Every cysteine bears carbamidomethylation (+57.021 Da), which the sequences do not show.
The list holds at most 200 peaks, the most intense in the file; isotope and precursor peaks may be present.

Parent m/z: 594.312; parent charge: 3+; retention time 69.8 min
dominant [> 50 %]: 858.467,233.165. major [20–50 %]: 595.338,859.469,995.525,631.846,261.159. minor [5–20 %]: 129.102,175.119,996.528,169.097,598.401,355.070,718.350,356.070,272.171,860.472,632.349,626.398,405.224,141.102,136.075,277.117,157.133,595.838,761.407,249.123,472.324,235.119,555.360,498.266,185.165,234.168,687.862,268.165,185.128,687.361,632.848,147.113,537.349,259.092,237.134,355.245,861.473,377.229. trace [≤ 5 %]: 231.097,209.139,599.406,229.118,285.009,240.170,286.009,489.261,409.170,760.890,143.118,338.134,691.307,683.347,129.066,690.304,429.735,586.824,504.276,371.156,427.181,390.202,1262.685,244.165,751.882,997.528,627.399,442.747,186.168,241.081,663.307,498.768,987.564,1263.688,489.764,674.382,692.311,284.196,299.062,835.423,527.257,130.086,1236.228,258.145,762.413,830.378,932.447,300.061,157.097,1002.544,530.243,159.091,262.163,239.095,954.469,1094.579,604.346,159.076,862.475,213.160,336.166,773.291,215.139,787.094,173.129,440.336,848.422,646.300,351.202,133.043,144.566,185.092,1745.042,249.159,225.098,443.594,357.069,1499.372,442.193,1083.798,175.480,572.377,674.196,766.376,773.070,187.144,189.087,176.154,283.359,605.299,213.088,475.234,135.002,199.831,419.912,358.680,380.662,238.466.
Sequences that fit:
#1 LFEEPAVHPSAVISER 99%
Modified residues: none | Calculated mass: 1779.9155 Da | Matched intensity: 56% | Backbone bonds with an ion: 9 of 15 | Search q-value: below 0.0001 | Protein match: Translation initiation factor eIF2B subunit gamma (eif2b3, A0A8C4DVC8) | Position in protein: 336-351 | Organism: Dicentrarchus labrax | Precursor neutral mass: 1779.914 Da | Order taken from the database: L1-F2, P5-V7, A11-V12, I13-E15
Assignments: 141.102 is internal PA-CO | 157.097 is internal PS-CO | 159.076 is internal SA | 169.097 is internal PA | 175.119 is y1 | 185.092 is internal PS | 185.165 is internal VI-CO | 209.139 is internal VH-CO | 213.160 is internal VI | 231.097 is internal EE-CO | 233.165 is a2 | 234.168 is a2 isotope | 235.119 is internal HP | 237.134 is internal VH | 241.081 is internal EE-H2O | 249.123 is internal FE-CO | 258.145 is internal SAV | 259.092 is internal EE | 261.159 is b2 | 262.163 is b2 isotope | 268.165 is internal PAV | 277.117 is internal FE | 284.196 is internal AVI | 390.202 is b3 | 405.224 is internal PAVH | 427.181 is internal EEPA | 429.735 is y8++ | 489.261 is y9-H2O++ | 489.764 is y9-H2O++ isotope | 498.266 is y9++ | 498.768 is y9++ isotope | 504.276 is y4 | 631.846 is y12++ | 632.349 is y12++ isotope | 632.848 is y12++ 2nd isotope | 674.382 is y6 | 687.361 is y13-H2O++ | 687.862 is y13-H2O++ isotope | 751.882 is y14-H2O++ | 760.890 is y14++ | 761.407 is y7 | 762.413 is y7 isotope | 858.467 is y8 | 859.469 is y8 isotope | 860.472 is y8 2nd isotope | 861.473 is y8 3rd isotope | 995.525 is y9 | 996.528 is y9 isotope | 997.528 is y9 2nd isotope | 1262.685 is y12 | 1263.688 is y12 isotope

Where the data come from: The biological source of the sample is Dicentrarchus labrax. Sample details: material: liver; time: 85 days of feeding. Enzyme used for proteolysis: trypsin. Acquired on Q Exactive.